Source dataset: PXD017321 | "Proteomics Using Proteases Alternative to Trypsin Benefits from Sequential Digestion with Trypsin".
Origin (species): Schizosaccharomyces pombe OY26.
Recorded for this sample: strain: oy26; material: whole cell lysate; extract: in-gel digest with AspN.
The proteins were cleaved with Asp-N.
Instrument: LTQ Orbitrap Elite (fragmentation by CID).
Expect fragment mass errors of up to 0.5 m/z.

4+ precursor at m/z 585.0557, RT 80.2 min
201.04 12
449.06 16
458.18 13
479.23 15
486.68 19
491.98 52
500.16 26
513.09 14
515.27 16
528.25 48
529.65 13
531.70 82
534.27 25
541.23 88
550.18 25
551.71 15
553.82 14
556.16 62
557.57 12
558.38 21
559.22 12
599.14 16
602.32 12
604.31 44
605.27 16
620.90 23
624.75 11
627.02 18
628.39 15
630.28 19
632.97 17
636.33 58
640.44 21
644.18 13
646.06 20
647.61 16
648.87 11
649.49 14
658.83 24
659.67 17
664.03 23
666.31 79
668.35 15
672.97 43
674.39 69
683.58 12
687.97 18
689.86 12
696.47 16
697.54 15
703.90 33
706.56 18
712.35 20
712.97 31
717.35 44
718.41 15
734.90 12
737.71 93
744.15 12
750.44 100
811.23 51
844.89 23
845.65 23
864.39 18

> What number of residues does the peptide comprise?
It has 21 residues.

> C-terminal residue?
A = alanine.

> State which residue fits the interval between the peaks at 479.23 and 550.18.
The spacing comes out at 70.95. That corresponds to alanine (A), residue mass 71.04.

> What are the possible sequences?
DLLHAVPSMRSHEFIAKSDLA - 0.99

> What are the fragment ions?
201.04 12 a2+
449.06 16 unassigned
458.18 13 unassigned
479.23 15 b4+
486.68 19 unassigned
491.98 52 b13+++
500.16 26 unassigned
513.09 14 unassigned
515.27 16 y5-H2O+
528.25 48 unassigned
529.65 13 unassigned
531.70 82 unassigned
534.27 25 unassigned
541.23 88 b14+++
550.18 25 b5+
551.71 15 unassigned
553.82 14 unassigned
556.16 62 unassigned
557.57 12 unassigned
558.38 21 unassigned
559.22 12 unassigned
599.14 16 unassigned
602.32 12 unassigned
604.31 44 y6+
605.27 16 y6+ iso1
620.90 23 unassigned
624.75 11 unassigned
627.02 18 unassigned
628.39 15 unassigned
630.28 19 unassigned
632.97 17 unassigned
636.33 58 unassigned
640.44 21 unassigned
644.18 13 unassigned
646.06 20 unassigned
647.61 16 unassigned
648.87 11 unassigned
649.49 14 b6+
658.83 24 unassigned
659.67 17 unassigned
664.03 23 unassigned
666.31 79 y18+++
668.35 15 unassigned
672.97 43 b12++
674.39 69 unassigned
683.58 12 unassigned
687.97 18 unassigned
689.86 12 unassigned
696.47 16 unassigned
697.54 15 unassigned
703.90 33 y19+++
706.56 18 unassigned
712.35 20 unassigned
712.97 31 unassigned
717.35 44 y7+
718.41 15 y7+ iso1
734.90 12 unassigned
737.71 93 b13++
744.15 12 unassigned
750.44 100 unassigned
811.23 51 b14++
844.89 23 y15++
845.65 23 unassigned
864.39 18 y8+

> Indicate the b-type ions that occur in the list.
b4, b5, b6, b12, b13 and b14.

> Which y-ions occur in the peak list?
y6, y7, y8, y15, y18 and y19.

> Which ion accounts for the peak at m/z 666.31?
Ion: y18+++. m/z: 666.31. Corresponds to the last 18 residues (HAVPSMRSHEFIAKSDLA), charge 3+.